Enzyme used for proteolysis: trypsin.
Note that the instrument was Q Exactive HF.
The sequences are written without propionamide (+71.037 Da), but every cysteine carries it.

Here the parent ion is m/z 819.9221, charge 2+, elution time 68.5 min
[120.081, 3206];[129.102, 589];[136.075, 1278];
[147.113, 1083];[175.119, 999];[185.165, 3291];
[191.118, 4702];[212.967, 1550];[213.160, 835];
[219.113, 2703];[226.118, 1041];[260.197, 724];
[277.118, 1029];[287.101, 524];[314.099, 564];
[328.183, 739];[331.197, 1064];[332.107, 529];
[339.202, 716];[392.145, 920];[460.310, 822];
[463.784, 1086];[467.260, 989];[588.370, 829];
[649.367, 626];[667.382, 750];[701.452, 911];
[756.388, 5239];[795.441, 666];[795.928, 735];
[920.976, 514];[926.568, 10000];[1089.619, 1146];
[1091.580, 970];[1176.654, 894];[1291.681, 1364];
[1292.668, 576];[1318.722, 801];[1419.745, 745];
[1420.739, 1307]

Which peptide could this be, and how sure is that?
AFEDSYPQLQSIIK - 99%

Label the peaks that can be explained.
m/z 147.113: y1
m/z 260.197: y2
m/z 460.310: y4
m/z 588.370: y5
m/z 701.452: y6
m/z 926.568: y8
m/z 463.784: y8++
m/z 1089.619: y9
m/z 1176.654: y10
m/z 1291.681: y11
m/z 1420.739: y12
m/z 219.113: b2
m/z 129.102: y1-H2O
m/z 191.118: a2
m/z 226.118: PQ internal
m/z 277.118: FE internal
m/z 314.099: EDS-H2O internal
m/z 332.107: EDS internal
m/z 339.202: PQL internal
m/z 392.145: FED internal
m/z 467.260: PQLQ internal
m/z 120.081: immonium F
m/z 136.075: immonium Y

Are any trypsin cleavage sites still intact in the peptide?
Count: 0.